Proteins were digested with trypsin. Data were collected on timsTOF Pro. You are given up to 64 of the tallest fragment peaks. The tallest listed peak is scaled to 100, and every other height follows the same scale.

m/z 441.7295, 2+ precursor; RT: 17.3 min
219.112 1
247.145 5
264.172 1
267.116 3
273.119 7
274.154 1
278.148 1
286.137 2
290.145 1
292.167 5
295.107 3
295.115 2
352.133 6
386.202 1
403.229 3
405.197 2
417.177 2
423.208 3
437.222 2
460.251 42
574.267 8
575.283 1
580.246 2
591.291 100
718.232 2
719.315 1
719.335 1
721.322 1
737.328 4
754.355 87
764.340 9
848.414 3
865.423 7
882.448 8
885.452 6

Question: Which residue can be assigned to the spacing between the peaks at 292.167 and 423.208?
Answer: The residue matching the gap of 131.041 is methionine (M), residue mass 131.040.

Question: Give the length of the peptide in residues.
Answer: 7 residues long.

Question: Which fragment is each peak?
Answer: y2 +DR at 290.15; y3 +I at 403.23; y4 +G at 460.25; y5 +M at 591.29; y6 +Y at 754.36; b2 +KY at 292.17; b3 +M at 423.21; y2-NH3 at 273.12; y3-NH3 at 386.20; y5-NH3 at 574.27; y6-NH3 at 737.33; b2-H2O at 274.15; b3-H2O at 405.20; a2 at 264.17; precursor at 882.45; YMG internal at 352.13; MGID internal at 417.18

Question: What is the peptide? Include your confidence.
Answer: KYMGIDR, probability 0.99